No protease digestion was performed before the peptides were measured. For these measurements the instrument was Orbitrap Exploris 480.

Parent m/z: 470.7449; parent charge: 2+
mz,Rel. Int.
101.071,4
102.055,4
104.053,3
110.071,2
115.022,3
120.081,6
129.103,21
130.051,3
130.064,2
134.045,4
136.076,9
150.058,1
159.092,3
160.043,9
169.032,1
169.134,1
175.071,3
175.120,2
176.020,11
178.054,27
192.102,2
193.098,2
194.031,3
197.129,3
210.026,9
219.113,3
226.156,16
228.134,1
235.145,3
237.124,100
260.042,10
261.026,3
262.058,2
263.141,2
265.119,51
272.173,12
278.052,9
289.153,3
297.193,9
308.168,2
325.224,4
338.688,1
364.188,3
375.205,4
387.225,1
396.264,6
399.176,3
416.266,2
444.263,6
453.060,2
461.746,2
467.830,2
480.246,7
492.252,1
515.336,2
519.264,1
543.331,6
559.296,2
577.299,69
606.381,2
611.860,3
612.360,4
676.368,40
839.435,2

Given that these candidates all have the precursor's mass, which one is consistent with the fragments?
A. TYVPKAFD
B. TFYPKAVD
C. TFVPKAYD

Pick A, TYVPKAFD.

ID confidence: near certain, 99%
Interpreted peaks: imm F at 120.081 | y1 at 134.045 | imm Y at 136.076 | internal VP-CO at 169.134 | internal VP at 197.129 | internal AF at 219.113 | internal PK at 226.156 | internal YV-CO at 235.145 | a2 at 237.124 | internal YV at 263.141 | b2 at 265.119 | y5^2+ at 289.153 | internal PKA at 297.193 | internal VPK at 325.224 | y6^2+ at 338.688 | b3 at 364.188 | internal VPKA at 396.264 | internal PKAF at 444.263 | y4 at 480.246 | y5 at 577.299 | y6 at 676.368 | y7 at 839.435